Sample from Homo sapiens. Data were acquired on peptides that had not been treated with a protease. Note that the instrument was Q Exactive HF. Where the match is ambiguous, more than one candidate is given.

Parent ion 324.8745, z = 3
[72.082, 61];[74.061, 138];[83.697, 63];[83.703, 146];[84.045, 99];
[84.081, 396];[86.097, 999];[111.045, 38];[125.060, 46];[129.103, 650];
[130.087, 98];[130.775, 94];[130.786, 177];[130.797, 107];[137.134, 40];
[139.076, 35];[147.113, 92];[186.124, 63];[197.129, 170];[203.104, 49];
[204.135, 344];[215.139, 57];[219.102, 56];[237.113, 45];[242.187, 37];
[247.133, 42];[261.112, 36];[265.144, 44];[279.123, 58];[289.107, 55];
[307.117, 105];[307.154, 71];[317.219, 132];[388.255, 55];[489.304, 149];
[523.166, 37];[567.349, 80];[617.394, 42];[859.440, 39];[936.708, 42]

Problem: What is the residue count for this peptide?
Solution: It contains 9 residues.

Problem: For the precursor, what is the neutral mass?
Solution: In daltons, 971.602, from (m/z − 1.00728) × 3.

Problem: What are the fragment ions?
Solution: y1 +K (147.113), y1++ (74.061), y2 +G (204.135), y3 +I (317.219), y4 +A (388.255), y5 +T (489.304), y6 +K (617.394), y1-H2O (129.103), y1-NH3 (130.087), y2-H2O (186.124), b5-H2O (567.349), a2 (215.139), internal LK (242.187), imm E-H2O (84.045), imm K-NH3 (84.081), imm L/I (86.097)

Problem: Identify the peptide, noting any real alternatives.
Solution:
#1 ELLKTAIGK - near certain